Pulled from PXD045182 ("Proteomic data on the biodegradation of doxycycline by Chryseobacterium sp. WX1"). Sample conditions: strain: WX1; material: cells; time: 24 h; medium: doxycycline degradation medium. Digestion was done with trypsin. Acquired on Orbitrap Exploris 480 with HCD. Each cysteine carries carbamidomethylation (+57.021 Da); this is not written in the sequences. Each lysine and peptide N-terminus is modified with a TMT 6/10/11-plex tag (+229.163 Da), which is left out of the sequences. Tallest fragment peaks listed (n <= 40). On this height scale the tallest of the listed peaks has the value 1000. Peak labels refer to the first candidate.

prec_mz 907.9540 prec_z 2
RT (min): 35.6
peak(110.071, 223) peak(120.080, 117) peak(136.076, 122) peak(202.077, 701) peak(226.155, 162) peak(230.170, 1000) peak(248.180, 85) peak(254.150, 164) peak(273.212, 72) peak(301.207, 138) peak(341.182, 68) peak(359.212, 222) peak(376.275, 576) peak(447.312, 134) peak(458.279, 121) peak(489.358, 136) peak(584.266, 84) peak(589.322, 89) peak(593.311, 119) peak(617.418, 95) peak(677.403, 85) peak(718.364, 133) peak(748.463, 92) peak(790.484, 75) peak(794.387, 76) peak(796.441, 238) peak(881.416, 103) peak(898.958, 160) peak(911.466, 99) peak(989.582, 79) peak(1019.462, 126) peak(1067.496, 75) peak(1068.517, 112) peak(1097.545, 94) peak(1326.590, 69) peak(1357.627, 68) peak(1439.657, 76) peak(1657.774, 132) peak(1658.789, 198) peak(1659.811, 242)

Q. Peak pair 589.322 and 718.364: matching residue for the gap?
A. Spacing 129.042 -> glutamate (E), residue mass 129.043.

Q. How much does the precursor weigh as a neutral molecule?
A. It comes to 1813.893 Da, via (m/z − 1.00728) × 2.

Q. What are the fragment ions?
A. 376.28 y1; 796.44 y5; 911.47 y6; 1097.55 y7; 1357.63 y9; 359.21 b1; 458.28 b2; 589.32 b3; 718.36 b4; 1019.46 b6; 120.08 imm. F; 230.17 tag ion

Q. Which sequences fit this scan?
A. EVMEWN[Deamidated]GSFEK - 99%